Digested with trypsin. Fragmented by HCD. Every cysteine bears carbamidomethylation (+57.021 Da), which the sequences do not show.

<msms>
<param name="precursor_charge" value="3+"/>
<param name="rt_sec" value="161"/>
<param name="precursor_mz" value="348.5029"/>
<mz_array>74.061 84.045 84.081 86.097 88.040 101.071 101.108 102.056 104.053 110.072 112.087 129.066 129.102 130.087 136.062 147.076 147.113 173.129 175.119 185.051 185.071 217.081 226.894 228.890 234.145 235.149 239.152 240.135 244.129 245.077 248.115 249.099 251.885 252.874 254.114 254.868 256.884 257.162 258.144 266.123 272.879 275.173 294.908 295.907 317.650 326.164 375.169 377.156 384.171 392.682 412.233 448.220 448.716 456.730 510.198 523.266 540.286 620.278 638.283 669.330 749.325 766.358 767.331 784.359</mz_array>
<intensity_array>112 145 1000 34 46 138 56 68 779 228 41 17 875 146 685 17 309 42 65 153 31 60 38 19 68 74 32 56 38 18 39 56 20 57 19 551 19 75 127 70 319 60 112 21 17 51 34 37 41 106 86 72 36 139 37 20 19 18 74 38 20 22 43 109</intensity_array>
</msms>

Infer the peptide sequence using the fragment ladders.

The precursor, m/z 348.5029 with charge state 3+, has neutral mass 1042.487 Da.

We read the y series from the C-terminus, starting from water plus a proton (19.018):
y1 147.113: +128.095 = K
y2 275.173: +128.060 = Q
y3 412.233: +137.060 = H
y4 540.286: +128.053 = Q
y5 669.330: +129.044 = E
y6 784.359: +115.029 = D
Between the last y ion and the whole peptide (MH+): 259.14 = a gap (could be K + M, in either order)

These singly charged ions give only part of the sequence: <259.14>DEQHQK.

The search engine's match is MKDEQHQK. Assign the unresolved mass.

MK weighs 259.135, for the gap of 259.14.
Its calculated mass is 1042.487 Da, and the precursor gives 1042.487.

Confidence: 0.99
Fragment ions: y1^2 = 74.061; imm(E-H2O) = 84.045; imm(K-NH3) = 84.081; imm(D) = 88.040; imm(Q) = 101.071; imm(K) = 101.108; imm(E) = 102.056; imm(M) = 104.053; imm(H) = 110.072; y1-H2O = 129.102; y1-NH3 = 130.087; y1 = 147.113; y2-H2O = 257.162; y2-NH3 = 258.144; y2 = 275.173; y5-H2O^2 = 326.164; b3 = 375.169; y6-NH3^2 = 384.171; y6^2 = 392.682; y3 = 412.233; y7-NH3^2 = 448.220; y7^2 = 456.730; DEQH internal = 510.198; y4-NH3 = 523.266; y4 = 540.286; y5 = 669.330; y6-H2O = 766.358; y6-NH3 = 767.331; y6 = 784.359